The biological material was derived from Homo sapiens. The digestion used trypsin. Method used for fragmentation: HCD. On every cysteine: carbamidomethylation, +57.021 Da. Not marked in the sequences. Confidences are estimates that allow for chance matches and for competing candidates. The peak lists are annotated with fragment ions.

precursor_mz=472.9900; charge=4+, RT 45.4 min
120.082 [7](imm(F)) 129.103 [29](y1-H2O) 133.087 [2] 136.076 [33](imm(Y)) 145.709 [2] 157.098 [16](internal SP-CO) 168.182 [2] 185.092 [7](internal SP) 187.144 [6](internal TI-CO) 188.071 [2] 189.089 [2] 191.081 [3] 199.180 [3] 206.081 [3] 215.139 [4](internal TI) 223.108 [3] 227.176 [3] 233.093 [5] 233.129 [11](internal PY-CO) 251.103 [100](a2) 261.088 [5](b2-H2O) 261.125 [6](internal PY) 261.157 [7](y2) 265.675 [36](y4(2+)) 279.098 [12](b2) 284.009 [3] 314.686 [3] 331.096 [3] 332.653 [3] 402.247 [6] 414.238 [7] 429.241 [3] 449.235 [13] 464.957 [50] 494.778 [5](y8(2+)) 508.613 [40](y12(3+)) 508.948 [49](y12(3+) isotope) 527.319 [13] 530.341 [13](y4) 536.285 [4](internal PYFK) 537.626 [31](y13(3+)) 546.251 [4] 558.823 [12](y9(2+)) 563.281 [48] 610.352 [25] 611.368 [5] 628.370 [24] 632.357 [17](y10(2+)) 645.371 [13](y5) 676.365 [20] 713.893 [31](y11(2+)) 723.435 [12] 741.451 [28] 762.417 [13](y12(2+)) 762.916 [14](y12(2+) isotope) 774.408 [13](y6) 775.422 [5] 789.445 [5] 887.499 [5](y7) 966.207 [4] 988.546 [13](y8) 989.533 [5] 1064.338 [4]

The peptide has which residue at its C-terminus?
Lysine, written K.

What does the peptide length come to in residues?
Its length is 15 residues.

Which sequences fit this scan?
DYSPYFKTIEDLRNK
Confidence in the match: 90%